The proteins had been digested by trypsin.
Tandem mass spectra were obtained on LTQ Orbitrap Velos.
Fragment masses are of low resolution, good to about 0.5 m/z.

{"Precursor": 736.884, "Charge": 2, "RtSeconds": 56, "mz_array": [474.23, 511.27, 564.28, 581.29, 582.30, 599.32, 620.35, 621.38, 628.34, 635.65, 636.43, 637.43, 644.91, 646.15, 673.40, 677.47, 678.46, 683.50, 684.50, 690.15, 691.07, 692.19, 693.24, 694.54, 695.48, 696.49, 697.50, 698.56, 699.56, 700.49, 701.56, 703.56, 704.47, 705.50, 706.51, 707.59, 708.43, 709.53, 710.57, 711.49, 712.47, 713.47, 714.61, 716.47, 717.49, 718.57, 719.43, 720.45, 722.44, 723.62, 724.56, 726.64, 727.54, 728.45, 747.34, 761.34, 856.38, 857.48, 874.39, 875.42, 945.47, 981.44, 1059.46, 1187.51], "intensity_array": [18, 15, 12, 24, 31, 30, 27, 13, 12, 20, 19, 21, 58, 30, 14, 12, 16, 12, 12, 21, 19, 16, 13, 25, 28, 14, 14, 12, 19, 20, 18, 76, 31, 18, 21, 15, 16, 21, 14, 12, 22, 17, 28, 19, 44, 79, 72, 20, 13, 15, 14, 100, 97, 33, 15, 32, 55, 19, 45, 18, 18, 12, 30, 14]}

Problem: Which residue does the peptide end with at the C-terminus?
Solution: Arginine [R].

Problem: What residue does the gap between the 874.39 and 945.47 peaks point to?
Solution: The observed gap, 71.08, agrees with the residue mass of alanine (A), 71.04.

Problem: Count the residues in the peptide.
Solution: Length: 15 residues.

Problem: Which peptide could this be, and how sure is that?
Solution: LATGANALDTAEAVR (very strong, 99%)

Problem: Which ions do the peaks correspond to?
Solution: 474.23 [y4], 761.34 [y7], 874.39 [y8], 945.47 [y9], 1059.46 [y10], 1187.51 [y12], 644.91 [y13(2+)], 599.32 [b7], 712.47 [b8], 628.34 [y6-H2O], 511.27 [b6-NH3], 581.29 [b7-H2O], 981.44 [b11-H2O], 875.42 [y8 isotope]